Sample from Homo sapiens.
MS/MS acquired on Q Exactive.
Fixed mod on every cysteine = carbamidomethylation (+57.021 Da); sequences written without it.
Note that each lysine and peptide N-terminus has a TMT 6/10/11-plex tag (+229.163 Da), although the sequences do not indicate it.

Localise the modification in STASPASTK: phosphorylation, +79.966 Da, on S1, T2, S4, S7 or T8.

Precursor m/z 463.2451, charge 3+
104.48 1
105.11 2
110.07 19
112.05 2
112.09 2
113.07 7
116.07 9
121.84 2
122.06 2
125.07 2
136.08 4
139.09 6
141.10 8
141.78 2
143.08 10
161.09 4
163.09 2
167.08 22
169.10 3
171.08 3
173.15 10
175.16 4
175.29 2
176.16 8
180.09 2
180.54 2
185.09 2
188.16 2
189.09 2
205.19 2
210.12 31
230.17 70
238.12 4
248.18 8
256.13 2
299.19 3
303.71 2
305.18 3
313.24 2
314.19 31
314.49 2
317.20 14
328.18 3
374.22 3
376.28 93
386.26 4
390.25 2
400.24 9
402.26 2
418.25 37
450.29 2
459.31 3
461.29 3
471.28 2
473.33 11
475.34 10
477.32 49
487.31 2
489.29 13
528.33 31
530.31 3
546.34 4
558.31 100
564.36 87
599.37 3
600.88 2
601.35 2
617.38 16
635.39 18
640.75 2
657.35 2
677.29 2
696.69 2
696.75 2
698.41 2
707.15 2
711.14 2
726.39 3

The location is S4: STAS[+79.9663]PASTK. With the modification on S4 there is a fit to b2 at 418.25 and b3 at 489.29; with it on T2 there is not. A fit to b1 at 317.20, b2 at 418.25 and b3 at 489.29 is obtained with S4 and not with S1. Fits S4, not S7: y3 at 564.36 and y4 at 635.39.

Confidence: 0.99
Peak assignments:
internal PA-CO 141.10
internal ST-CO 161.09
internal PA 169.10
internal ST-H2O 171.08
internal ST 189.09
whole tag 230.17
internal PAS-H2O 238.12
internal PAS 256.13
b1 317.20
y1 376.28
a2 390.25
b2-H2O 400.24
b2 418.25
y2-H2O 459.31
a3 461.29
b3-H2O 471.28
y2 477.32
b3 489.29
y3-H2O 546.34
b4-H3PO4 558.31
y3 564.36
y4-H2O 617.38
y4 635.39
b6-H3PO4 726.39